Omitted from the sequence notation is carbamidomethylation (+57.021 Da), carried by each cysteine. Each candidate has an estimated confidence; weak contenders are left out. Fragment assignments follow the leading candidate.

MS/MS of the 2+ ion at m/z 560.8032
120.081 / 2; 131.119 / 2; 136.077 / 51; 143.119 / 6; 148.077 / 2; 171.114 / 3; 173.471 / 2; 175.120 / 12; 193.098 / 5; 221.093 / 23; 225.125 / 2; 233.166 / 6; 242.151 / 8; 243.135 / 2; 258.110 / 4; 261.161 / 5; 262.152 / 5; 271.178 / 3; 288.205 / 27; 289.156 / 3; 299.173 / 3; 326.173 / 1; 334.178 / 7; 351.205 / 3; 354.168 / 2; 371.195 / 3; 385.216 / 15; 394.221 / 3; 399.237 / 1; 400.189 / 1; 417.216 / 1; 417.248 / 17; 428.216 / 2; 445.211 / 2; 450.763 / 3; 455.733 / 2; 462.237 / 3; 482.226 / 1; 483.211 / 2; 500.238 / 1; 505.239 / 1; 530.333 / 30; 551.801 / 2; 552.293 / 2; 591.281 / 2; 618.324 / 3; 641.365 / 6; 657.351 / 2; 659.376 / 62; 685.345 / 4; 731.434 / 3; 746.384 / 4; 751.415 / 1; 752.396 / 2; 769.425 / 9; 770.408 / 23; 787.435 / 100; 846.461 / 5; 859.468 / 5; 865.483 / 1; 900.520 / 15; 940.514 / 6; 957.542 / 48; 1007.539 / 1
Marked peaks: 175.120 (y1), 288.205 (y2), 417.248 (y3), 530.333 (y4), 659.376 (y5), 787.435 (y6), 394.221 (y6²⁺), 900.520 (y7), 450.763 (y7²⁺), 957.542 (y8), 221.093 (b2), 334.178 (b3), 462.237 (b4), 591.281 (b5), 271.178 (y2-NH3), 399.237 (y3-H2O), 641.365 (y5-H2O), 769.425 (y6-H2O), 770.408 (y6-NH3), 385.216 (y6-H2O²⁺), 940.514 (y8-NH3), 445.211 (b4-NH3), 193.098 (a2), 551.801 (prec-H2O²⁺), 552.293 (prec-NH3²⁺), 143.119 (GI-CO internal), 171.114 (GI internal), 225.125 (EI-H2O internal), 242.151 (IQ internal), 243.135 (EI internal), 258.110 (QE internal), 299.173 (GIQ internal), 371.195 (IQE internal), 428.216 (GIQE internal), 500.238 (QEIE internal), 136.077 (Imm-Y)
ID: YGIQEIEIR (confidence 0.99)
PTMs: none
Explained intensity: 88%
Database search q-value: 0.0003
Species: Kuenenia stuttgartiensis
Observed mass: 1119.592 Da
Likely interfering peptide: IFIQLQDSR, charge 2, m/z 560.31; its peaks: 261.161 (b2), 262.152 (y2), 505.239 (y4), 618.324 (y5), 746.384 (y6), 859.468 (y7)

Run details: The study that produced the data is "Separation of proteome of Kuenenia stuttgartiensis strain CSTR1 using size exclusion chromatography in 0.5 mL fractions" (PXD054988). The sample material stems from Candidatus Kuenenia stuttgartensis. Sample details: run type: fraction series; strain: CSTR1; material: cell extract; extract: size exclusion fraction F3 (0.5 mL); fraction: F3. Proteolysis: trypsin. MS2 spectra: HCD, acquired on Orbitrap Fusion.